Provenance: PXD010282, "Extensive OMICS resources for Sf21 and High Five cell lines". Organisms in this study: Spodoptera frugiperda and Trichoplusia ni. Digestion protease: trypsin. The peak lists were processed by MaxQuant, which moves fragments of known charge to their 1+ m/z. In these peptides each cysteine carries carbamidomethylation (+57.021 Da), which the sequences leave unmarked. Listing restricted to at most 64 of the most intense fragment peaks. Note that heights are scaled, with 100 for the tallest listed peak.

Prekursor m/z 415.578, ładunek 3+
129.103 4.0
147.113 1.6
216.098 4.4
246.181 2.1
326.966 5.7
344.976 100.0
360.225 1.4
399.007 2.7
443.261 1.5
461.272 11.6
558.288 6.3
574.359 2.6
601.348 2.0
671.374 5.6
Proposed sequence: GGSKLDLITNVK [secure, 99%]
PTMs: none
Intensity explained: 24%
Precursor neutral mass: 1243.712 Da
Order not shown by the fragments: G1-L5
Explained peaks:
- 461.272: y4
- 558.288: b6
- 671.374: b7
- 129.103: y1-H2O
- 574.359: y5
- 246.181: y2
- 147.113: y1
- 443.261: b5
- 360.225: y3